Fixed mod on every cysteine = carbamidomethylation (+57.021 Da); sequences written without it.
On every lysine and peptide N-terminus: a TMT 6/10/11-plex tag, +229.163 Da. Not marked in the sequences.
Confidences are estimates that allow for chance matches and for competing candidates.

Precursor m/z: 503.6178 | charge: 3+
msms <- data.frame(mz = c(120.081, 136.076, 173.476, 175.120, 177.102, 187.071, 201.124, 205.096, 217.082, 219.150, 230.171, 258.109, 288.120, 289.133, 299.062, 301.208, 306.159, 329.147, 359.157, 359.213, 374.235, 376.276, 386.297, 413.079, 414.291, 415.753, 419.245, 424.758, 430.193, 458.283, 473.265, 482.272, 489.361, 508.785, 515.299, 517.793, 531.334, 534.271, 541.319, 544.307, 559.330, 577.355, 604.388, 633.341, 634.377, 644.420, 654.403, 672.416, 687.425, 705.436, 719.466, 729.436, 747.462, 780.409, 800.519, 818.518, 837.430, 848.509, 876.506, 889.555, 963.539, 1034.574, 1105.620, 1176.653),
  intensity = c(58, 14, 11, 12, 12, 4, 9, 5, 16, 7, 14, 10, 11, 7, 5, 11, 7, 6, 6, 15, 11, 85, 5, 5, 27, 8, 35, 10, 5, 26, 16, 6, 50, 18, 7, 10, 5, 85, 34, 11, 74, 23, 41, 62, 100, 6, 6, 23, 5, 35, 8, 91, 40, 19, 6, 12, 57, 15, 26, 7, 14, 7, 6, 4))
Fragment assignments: 175.120 is y1 +R; 306.159 is y2 +M; 419.245 is y3 +L; 534.271 is y4 +D; 633.341 is y5 +V; 780.409 is y6 +F; 837.430 is y7 +G; 359.213 is b1 +E; 458.283 is b2 +V; 559.330 is b3 +T; 672.416 is b4 +L; 729.436 is b5 +G; 876.506 is b6 +F; 289.133 is y2-NH3; 541.319 is b3-H2O; 654.403 is b4-H2O; 531.334 is a3; 644.420 is a4; 848.509 is a6; 177.102 is internal-GF-CO; 201.124 is internal-VT; 205.096 is internal-GF; 120.081 is F immonium; 230.171 is tag ion
Best match: EVTLGFVDLMR
Confidence: 99%
Modifications: only the fixed ones | Theoretical neutral mass: 1507.8271 Da | Precursor mass error: +2.9 ppm | Matched intensity: 51% | Bond coverage: 10 of 10 | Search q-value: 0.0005 | Protein: Ribulose bisphosphate carboxylase large chain (rbcL, P00877) | Protein positions: 340-350 | Species: Chlamydomonas reinhardtii | Stretches of unproven order: none

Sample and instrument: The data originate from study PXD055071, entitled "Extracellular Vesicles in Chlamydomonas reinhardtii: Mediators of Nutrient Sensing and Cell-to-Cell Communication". The sample is from Chlamydomonas reinhardtii. The sample: material: extracellular vesicles from culture medium. The digesting enzyme was trypsin. Fragmentation by HCD; spectra measured on Orbitrap Fusion.